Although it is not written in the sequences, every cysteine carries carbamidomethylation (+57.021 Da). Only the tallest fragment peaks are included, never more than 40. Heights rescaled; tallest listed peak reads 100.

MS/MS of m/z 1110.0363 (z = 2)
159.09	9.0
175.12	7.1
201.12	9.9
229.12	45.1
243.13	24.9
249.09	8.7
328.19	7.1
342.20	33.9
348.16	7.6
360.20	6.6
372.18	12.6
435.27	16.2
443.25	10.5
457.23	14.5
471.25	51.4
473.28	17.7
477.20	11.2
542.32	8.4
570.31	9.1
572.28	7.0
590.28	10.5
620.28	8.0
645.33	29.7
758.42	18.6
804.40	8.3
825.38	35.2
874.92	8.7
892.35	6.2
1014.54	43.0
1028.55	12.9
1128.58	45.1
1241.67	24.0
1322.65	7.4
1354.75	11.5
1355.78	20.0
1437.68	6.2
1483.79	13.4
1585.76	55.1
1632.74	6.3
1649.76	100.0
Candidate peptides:
1. VEIEVPDDFM[+15.9949]GNVIGDLNAR	high
PTMs: oxidation on M10 | Formula: C95H151N25O34S | Precursor error: +0.2 ppm | Share of listed intensity explained: 66% | Measured neutral mass: 2218.058 Da | Order taken from the database: V1-E2, P6-D7, F9-M10, G11-V13, G15-D16, N18-A19
Assigned peaks: 175.12 y(1)+ +R | 360.20 y(3)+ +NA | 473.28 y(4)+ +L | 645.33 y(6)+ +GD | 758.42 y(7)+ +I | 1028.55 y(10)+ +GNV | 1322.65 y(12)+ +FM[+15.9949] | 1437.68 y(13)+ +D | 1649.76 y(15)+ +PD | 825.38 y(15)++ | 874.92 y(16)++ +V | 229.12 b(2)+ +VE | 342.20 b(3)+ +I | 471.25 b(4)+ +E | 570.31 b(5)+ +V | 1585.76 y(15)-CH4SO+ | 1632.74 y(15)-NH3+ | 201.12 a(2)+ | 443.25 a(4)+ | 542.32 a(5)+ | 243.13 internal-EI | 372.18 internal-EIE

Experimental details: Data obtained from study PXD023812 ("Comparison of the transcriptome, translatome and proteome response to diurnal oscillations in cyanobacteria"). Organism(s): Synechocystis sp. PCC 6803 substr. GT-I. The sample: strain: PCC 6803 substrain GT-I; material: cells; medium: BG-11; setting: turbidostat photobioreactor, artificial day-night light regime, 7% CO2. Proteins were subjected to digestion with trypsin. Instrument: Q Exactive HF (fragmentation by HCD).